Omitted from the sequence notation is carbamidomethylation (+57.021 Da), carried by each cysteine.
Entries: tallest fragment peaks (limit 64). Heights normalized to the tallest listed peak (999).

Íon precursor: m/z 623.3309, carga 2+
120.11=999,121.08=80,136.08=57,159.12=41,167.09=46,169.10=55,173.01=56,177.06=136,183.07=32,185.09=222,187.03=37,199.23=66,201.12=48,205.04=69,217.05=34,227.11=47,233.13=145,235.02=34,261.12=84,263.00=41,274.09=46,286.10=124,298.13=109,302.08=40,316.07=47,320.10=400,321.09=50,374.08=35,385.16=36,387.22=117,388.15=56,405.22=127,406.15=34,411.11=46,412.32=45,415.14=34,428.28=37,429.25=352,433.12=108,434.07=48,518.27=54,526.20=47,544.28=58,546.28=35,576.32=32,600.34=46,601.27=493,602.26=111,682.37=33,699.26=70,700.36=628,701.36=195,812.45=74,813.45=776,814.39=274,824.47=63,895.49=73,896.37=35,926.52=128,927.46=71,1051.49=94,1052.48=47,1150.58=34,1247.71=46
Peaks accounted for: 185.09 y1; 316.07 y2; 429.25 y3; 544.28 y4; 601.27 y5; 700.36 y6; 813.45 y7; 926.52 y8; 173.01 b2; 320.10 b3; 433.12 b4; 546.28 b5; 167.09 y1-H2O; 298.13 y2-H2O; 526.20 y4-H2O; 682.37 y6-H2O; 302.08 b3-H2O; 415.14 b4-H2O; 405.22 a4; 518.27 a5; 120.11 immonium F; 602.26 y5 M+1; 701.36 y6 M+1; 814.39 y7 M+1; 927.46 y8 M+1
Putative IDs:
  GDFILVGDLMR[+10.0083] (confidence 0.99)
PTMs: a heavy SILAC label on R11; Molecular formula: C49[13C]6H90N10[15N]4O16S; Calculated mass: 1244.6463 Da; Matched intensity: 70%; Bonds covered: 9 of 10; From protein: DNA damage-binding protein 1 (DDB1, Q16531); Order not shown by the fragments: G1-D2

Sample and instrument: Organism of origin: Homo sapiens. Note that the instrument was Orbitrap Fusion. Fragment masses are of low resolution, good to about 0.5 m/z.